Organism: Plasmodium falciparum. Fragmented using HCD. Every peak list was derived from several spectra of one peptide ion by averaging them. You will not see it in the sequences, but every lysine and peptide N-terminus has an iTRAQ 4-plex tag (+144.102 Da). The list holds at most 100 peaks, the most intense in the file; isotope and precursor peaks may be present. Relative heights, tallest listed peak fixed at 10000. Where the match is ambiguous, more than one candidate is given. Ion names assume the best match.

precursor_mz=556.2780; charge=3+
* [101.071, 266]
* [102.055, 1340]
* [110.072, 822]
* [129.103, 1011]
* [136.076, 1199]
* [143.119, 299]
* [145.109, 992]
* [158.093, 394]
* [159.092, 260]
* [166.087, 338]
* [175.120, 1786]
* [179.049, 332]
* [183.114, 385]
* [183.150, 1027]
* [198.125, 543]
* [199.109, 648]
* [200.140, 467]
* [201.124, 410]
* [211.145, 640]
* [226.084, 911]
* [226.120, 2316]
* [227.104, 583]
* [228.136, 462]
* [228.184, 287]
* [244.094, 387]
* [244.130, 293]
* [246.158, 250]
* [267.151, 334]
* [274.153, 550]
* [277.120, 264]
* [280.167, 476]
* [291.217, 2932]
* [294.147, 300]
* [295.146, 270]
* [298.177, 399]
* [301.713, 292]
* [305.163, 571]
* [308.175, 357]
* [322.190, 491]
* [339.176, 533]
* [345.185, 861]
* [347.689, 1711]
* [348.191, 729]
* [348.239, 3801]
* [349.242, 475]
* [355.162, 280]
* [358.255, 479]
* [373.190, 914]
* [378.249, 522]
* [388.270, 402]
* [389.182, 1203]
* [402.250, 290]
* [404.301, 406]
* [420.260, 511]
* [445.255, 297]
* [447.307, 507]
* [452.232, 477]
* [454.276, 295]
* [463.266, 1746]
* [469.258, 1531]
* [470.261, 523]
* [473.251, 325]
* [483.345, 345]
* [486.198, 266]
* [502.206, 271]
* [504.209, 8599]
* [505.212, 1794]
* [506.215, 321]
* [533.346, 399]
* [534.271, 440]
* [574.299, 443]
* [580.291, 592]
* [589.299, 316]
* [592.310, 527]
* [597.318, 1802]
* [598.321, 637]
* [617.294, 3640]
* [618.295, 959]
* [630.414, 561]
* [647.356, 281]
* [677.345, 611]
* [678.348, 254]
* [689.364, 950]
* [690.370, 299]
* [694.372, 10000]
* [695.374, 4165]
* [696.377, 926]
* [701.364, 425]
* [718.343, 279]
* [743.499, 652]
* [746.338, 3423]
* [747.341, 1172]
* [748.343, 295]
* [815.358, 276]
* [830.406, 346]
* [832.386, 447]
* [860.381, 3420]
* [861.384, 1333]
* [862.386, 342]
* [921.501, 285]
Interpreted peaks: imm Q = 101.071, imm E = 102.055, intact tag = 145.109, y1-NH3+ = 158.093, y1+ = 175.120, int(IP-CO) = 183.150, int(PQ-CO) = 198.125, int(NI-CO) = 200.140, int(IP) = 211.145, int(EN-H2O) = 226.084, int(PQ) = 226.120, int(NI) = 228.136, int(EN) = 244.094, a1+ = 246.158, int(FF-CO) = 267.151, b1+ = 274.153, int(FF) = 295.146, y2-NH3+ = 305.163, y2+ = 322.190, y5-NH3++ = 339.176, y5++ = 347.689, y5++ isotope = 348.191, int(PQF) = 373.190, b2+ = 389.182, y3-NH3+ = 452.232, y3+ = 469.258, int(IENI) = 470.261, b3-H2O+ = 486.198, b3+ = 504.209, b3+ isotope = 505.212, b3+ 2nd isotope = 506.215, y4-NH3+ = 580.291, a4+ = 589.299, y4+ = 597.318, y4+ isotope = 598.321, b4+ = 617.294, b4+ isotope = 618.295, y5-NH3+ = 677.345, y5-NH3+ isotope = 678.348, y5+ = 694.372, y5+ isotope = 695.374, y5+ 2nd isotope = 696.377, a5+ = 718.343, b5+ = 746.338, b5+ isotope = 747.341, b5+ 2nd isotope = 748.343, a6+ = 832.386, b6+ = 860.381, b6+ isotope = 861.384, b6+ 2nd isotope = 862.386, y7+ = 921.501
Proposed peptide: EDDIENIPQFFR
Certainty: 0.99
Runners-up: none close
Elemental formula: C72[13C]3H111N18[15N]O24 | Calculated mass: 1665.8120 Da | Share of listed intensity explained: 70%